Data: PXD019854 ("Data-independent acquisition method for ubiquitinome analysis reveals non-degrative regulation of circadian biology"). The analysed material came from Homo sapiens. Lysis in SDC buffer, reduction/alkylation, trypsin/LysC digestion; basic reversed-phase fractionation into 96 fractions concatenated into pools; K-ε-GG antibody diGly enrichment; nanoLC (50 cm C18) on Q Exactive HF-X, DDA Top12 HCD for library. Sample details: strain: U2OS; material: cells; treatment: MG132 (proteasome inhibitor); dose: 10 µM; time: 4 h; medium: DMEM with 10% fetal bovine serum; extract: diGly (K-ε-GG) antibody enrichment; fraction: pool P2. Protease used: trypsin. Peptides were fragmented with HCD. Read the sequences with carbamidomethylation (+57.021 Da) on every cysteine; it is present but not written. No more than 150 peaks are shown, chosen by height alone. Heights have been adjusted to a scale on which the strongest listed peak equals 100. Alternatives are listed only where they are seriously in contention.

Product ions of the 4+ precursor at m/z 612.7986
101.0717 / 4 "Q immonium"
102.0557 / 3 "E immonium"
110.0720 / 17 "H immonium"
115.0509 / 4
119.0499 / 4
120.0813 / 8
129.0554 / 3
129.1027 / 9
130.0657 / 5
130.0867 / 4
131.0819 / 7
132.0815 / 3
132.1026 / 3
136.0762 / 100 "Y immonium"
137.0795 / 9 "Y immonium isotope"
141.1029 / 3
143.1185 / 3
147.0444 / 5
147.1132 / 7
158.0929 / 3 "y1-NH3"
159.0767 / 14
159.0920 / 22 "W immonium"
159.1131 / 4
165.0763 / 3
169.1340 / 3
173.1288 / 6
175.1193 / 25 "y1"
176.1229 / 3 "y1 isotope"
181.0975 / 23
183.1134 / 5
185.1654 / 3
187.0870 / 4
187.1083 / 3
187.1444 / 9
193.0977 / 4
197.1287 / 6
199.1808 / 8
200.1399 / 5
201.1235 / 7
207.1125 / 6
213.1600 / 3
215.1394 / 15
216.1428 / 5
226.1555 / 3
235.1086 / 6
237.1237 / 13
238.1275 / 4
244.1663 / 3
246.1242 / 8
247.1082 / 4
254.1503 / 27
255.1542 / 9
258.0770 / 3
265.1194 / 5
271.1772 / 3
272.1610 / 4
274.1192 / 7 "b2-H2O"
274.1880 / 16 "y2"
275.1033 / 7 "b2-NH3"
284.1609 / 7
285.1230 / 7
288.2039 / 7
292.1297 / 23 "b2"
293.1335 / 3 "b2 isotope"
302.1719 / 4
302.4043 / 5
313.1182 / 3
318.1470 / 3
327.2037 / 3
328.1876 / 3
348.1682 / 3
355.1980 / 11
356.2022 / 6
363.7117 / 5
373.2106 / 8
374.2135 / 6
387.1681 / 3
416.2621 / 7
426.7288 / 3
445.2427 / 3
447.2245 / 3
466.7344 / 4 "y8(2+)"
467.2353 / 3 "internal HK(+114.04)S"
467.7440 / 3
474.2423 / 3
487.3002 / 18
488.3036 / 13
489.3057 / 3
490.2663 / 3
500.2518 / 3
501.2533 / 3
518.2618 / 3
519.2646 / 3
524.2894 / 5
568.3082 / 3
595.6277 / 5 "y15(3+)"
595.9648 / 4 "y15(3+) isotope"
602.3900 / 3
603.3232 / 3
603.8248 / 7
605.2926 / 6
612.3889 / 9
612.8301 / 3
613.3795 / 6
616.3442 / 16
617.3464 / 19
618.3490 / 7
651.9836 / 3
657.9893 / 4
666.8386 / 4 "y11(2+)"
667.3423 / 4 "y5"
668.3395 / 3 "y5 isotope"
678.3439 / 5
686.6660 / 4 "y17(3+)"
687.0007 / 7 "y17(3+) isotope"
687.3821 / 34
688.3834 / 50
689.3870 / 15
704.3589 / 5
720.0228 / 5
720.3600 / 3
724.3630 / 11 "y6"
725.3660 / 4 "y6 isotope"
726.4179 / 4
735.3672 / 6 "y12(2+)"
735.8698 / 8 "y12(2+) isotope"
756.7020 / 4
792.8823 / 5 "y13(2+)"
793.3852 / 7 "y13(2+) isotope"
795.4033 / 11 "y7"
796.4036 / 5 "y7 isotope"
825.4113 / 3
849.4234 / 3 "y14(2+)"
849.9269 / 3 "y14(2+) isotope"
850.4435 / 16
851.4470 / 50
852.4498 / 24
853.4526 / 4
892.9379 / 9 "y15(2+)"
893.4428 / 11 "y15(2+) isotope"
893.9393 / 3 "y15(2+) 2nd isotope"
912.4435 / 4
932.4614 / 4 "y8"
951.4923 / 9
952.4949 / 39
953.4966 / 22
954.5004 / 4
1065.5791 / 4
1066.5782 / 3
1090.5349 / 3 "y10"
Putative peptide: YQVSWSLDHK(+114.04)SAHAGTYEVR
Confidence: 99%
Modified residues: a diglycine remnant of ubiquitin on K10
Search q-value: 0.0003
From protein: Translocon-associated protein subunit delta (SSR4, P51571)
Neutral mass: 2447.165 Da
Residues whose order the peaks leave open: Y1-Q2, S4-W5, S11-A12, T16-E18
Probable second peptide in the scan: ASLTYAEAQLR (2+), giving b2 = 159.08; b3 = 272.16; y2 = 288.20; b4 = 373.21; y3 = 416.26; y4 = 487.30; y5 = 616.34; y6 = 687.38; y7 = 850.44; y8 = 951.49